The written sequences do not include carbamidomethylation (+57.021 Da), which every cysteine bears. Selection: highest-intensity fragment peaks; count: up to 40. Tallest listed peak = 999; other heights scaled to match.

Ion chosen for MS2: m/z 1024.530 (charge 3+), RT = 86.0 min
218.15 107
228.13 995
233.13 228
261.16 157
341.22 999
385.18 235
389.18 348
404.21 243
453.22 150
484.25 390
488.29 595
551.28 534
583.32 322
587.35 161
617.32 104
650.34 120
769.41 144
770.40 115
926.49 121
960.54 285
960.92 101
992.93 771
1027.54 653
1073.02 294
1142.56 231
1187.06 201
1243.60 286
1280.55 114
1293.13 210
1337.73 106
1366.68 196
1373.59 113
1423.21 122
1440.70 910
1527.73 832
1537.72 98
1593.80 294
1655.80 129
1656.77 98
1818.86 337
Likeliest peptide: NILFVINNPEVYKSPNSN[Deamidated]TYIVFGEAK
Probability correct: 85%
Other contenders: NILFVINNPEVYKSPN[Deamidated]SNTYIVFGEAK [10%]
These differ only in where the modification sits.
Matched intensity: 58%
Bond coverage: 15 of 26
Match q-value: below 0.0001
Species: Sordaria macrospora
Order taken from the database: N1-I2, I6-V11, P15-S17, Y20-I21, G24-E25, A26-K27
Ion assignments (first sequence): 218.15: y2 | 404.21: y4 | 551.28: y5 | 650.34: y6 | 926.49: y8 | 1027.54: y9 | 1142.56: y10 | 1440.70: y13 | 1527.73: y14 | 1655.80: y15 | 1818.86: y16 | 228.13: b2 | 341.22: b3 | 488.29: b4 | 587.35: b5 | 261.16: internal LF | 617.32: internal PEVYK

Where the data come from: The biological material was derived from Sordaria macrospora. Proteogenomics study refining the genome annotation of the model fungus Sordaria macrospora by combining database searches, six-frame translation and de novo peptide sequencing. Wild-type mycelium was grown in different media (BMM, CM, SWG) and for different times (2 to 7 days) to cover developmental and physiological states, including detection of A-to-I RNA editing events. Conditions of this sample: strain: R19027 (wild type); genotype: wild type; genome: PRJNA391581; material: mycelium; time: 7 days; medium: BMM liquid medium; method: trypsin digestion, pH 8. Proteolysis was carried out with trypsin.